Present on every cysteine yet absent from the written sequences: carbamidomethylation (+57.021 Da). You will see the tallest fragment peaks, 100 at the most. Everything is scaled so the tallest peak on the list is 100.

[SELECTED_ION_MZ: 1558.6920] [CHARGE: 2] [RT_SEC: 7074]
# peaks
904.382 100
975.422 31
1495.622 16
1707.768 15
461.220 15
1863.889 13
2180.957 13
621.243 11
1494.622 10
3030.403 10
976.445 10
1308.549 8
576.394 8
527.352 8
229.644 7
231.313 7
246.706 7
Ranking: {"ATDQSFSAETSEGVVLADFWAPWCGPCK": "about even"}
Marked peaks: 461.220 -> y_4, 621.243 -> y_5, 904.382 -> y_7, 975.422 -> y_8, 1308.549 -> y_10, 1494.622 -> y_12, 1495.622 -> y_12 isotope

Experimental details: The study's record names Escherichia coli and Bacillus subtilis subsp. subtilis 6051-HGW. Conditions of this sample: strain: ATCC 6051; material: cells; medium: Bacillus minimal medium with glucose; treatment: glucose-2-13C labeling; dose: 0% 13C2 glucose (natural abundance). The peptides come from proteins digested with trypsin. These are HCD spectra acquired on Q Exactive Plus.